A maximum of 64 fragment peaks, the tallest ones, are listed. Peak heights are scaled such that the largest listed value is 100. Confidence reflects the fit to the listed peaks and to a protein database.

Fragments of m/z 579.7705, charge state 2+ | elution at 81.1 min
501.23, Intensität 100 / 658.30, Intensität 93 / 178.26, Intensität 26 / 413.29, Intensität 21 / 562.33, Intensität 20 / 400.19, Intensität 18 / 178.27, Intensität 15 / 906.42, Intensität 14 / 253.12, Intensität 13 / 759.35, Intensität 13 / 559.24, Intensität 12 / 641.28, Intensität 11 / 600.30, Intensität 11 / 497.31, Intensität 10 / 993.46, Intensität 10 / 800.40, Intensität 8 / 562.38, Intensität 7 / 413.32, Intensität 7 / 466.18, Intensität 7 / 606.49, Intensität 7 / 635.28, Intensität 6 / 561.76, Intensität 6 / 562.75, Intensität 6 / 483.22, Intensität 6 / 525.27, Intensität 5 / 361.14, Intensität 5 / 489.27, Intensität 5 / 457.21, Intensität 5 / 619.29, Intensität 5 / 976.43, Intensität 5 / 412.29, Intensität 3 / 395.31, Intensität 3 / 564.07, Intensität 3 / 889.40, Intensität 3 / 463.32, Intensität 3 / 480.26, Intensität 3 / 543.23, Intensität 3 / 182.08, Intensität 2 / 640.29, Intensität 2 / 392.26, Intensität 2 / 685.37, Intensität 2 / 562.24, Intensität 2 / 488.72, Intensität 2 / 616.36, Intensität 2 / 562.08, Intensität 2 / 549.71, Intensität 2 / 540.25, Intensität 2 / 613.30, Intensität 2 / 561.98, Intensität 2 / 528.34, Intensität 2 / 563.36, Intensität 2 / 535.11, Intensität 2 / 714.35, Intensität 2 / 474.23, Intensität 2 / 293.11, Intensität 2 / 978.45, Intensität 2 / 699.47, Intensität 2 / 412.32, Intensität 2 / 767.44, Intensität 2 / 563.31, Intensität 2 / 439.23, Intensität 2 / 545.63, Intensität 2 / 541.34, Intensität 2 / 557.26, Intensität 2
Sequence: SELDNVTFSF
Est. probability: 0.99
Could also be: -
Monoisotopic mass: 1157.5241 Da | Precursor mass error: +2.1 ppm | Intensity explained: 56% | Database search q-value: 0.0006 | Taxon: Homo sapiens | Precursor neutral mass: 1157.526 Da | Order taken from the database: S1-D4
What each peak is:
501.23, Intensität 100 "y4" / 658.30, Intensität 93 "b6" / 178.26, Intensität 26 "none" / 413.29, Intensität 21 "none" / 562.33, Intensität 20 "none" / 400.19, Intensität 18 "y3" / 178.27, Intensität 15 "none" / 906.42, Intensität 14 "b8" / 253.12, Intensität 13 "y2" / 759.35, Intensität 13 "b7" / 559.24, Intensität 12 "b5" / 641.28, Intensität 11 "b6-NH3" / 600.30, Intensität 11 "y5" / 497.31, Intensität 10 "none" / 993.46, Intensität 10 "b9" / 800.40, Intensität 8 "none" / 562.38, Intensität 7 "none" / 413.32, Intensität 7 "none" / 466.18, Intensität 7 "none" / 606.49, Intensität 7 "none" / 635.28, Intensität 6 "none" / 561.76, Intensität 6 "none" / 562.75, Intensität 6 "none" / 483.22, Intensität 6 "y4-H2O" / 525.27, Intensität 5 "none" / 361.14, Intensität 5 "none" / 489.27, Intensität 5 "none" / 457.21, Intensität 5 "none" / 619.29, Intensität 5 "none" / 976.43, Intensität 5 "b9-NH3" / 412.29, Intensität 3 "none" / 395.31, Intensität 3 "none" / 564.07, Intensität 3 "none" / 889.40, Intensität 3 "b8-NH3" / 463.32, Intensität 3 "none" / 480.26, Intensität 3 "none" / 543.23, Intensität 3 "none" / 182.08, Intensität 2 "none" / 640.29, Intensität 2 "b6-H2O" / 392.26, Intensität 2 "none" / 685.37, Intensität 2 "none" / 562.24, Intensität 2 "none" / 488.72, Intensität 2 "none" / 616.36, Intensität 2 "none" / 562.08, Intensität 2 "none" / 549.71, Intensität 2 "none" / 540.25, Intensität 2 "none" / 613.30, Intensität 2 "none" / 561.98, Intensität 2 "none" / 528.34, Intensität 2 "none" / 563.36, Intensität 2 "none" / 535.11, Intensität 2 "none" / 714.35, Intensität 2 "y6" / 474.23, Intensität 2 "none" / 293.11, Intensität 2 "none" / 978.45, Intensität 2 "none" / 699.47, Intensität 2 "none" / 412.32, Intensität 2 "none" / 767.44, Intensität 2 "none" / 563.31, Intensität 2 "none" / 439.23, Intensität 2 "none" / 545.63, Intensität 2 "none" / 541.34, Intensität 2 "none" / 557.26, Intensität 2 "none"

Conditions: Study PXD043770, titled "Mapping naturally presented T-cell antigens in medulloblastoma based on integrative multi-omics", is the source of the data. The sample derives from Homo sapiens. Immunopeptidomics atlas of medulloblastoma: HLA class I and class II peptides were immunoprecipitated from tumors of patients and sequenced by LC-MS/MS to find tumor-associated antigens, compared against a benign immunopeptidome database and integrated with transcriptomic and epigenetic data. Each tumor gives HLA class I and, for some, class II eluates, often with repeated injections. The sample: material: brain tumor tissue; clinical group: medulloblastoma; extract: HLA class I immunoprecipitation (W6/32). Protease digestion: not performed. Acquisition: CID on Orbitrap Fusion Lumos.